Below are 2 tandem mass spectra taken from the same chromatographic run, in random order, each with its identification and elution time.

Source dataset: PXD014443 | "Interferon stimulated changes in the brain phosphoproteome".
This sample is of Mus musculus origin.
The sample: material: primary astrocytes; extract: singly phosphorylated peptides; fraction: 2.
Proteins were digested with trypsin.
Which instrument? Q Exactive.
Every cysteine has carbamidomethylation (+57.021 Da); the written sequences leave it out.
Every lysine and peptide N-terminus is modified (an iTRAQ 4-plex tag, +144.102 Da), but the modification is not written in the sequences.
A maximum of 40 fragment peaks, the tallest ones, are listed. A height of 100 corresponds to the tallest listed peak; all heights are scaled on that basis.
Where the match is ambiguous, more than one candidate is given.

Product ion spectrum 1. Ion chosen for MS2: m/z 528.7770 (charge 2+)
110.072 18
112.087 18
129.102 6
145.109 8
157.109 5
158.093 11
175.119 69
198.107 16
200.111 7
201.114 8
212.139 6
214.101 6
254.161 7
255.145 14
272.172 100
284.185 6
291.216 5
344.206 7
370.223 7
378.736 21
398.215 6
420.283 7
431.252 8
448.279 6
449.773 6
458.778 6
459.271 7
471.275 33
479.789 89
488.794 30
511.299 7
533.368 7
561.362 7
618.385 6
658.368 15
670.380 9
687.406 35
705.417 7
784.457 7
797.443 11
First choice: RFIGS(ph)PR
Certainty: 0.99
Not ruled out: none
Labelled peaks: 272.172 [y2]; 479.789 [p-H3PO4^2+]; 175.119 [y1]; 687.406 [b5-H3PO4]; 112.087 [imm R-NH3]; 658.368 [y6-H3PO4]; 255.145 [y2-NH3]; 158.093 [y1-NH3]; 431.252 [b2-NH3]; 145.109 [tag ion]; 533.368 [a3]; 344.206 [b5-H3PO4^2+]; 784.457 [b6-H3PO4]; 420.283 [a2]; 561.362 [b3]; 511.299 [y5-H3PO4]; 254.161 [y2-H2O]; 398.215 [y4-H3PO4]; 618.385 [b4]; 448.279 [b2]; 157.109 [y1-H2O]
tR = 59.0 min

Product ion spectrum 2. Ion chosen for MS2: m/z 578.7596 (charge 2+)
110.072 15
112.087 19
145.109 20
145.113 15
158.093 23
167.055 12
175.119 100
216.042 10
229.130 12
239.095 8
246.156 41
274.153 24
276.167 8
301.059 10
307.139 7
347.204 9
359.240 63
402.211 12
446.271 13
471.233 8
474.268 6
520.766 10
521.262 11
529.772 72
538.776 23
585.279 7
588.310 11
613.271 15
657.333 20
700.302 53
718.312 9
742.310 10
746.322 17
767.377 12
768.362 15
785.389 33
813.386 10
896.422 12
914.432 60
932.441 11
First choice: EQS(ph)NDIAR
Certainty: 0.99
Not ruled out: none
Labelled peaks: 175.119 [y1]; 529.772 [p-H3PO4^2+]; 359.240 [y3]; 700.302 [b5-H3PO4]; 246.156 [y2]; 785.389 [y7-H3PO4]; 274.153 [b1]; 158.093 [y1-NH3]; 145.109 [tag ion]; 657.333 [y6-H3PO4]; 112.087 [imm R-NH3]; 229.130 [y2-NH3]; 402.211 [b2]; 588.310 [y5]; 813.386 [b6-H3PO4]; 471.233 [b3-H3PO4]; 585.279 [b4-H3PO4]; 474.268 [y4]
tR = 44.4 min